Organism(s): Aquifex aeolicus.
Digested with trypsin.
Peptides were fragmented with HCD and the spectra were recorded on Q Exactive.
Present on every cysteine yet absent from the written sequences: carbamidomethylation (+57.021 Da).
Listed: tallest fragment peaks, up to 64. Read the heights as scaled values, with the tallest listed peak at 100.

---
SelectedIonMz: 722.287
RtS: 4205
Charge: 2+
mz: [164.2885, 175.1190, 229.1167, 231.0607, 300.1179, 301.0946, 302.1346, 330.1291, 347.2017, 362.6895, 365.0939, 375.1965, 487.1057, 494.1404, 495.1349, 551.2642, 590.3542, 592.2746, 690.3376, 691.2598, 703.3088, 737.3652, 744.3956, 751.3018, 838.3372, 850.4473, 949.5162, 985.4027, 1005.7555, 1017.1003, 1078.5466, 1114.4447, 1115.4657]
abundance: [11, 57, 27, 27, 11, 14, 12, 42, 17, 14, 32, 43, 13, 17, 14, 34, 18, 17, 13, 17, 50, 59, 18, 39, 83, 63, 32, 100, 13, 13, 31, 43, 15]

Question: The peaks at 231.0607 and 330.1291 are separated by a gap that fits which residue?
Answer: The residue mass of valine (V) is 99.0684, which matches the gap of 99.0684.

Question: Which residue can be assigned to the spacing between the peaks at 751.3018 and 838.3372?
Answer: Taking the difference yields 87.0354, in agreement with serine (S), residue mass 87.0320.

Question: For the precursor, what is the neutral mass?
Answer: 1442.559 Da, i.e. (m/z − 1.00728) × 2.

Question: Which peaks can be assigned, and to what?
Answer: 175.1190 = y1, 229.1167 = int. VE, 231.0607 = b2, 302.1346 = a3, 330.1291 = b3, 347.2017 = y3, 751.3018 = y6, 838.3372 = y7, 985.4027 = y8, 1114.4447 = y9

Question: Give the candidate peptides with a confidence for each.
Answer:
  DDVEFSCEDATR, probability 99%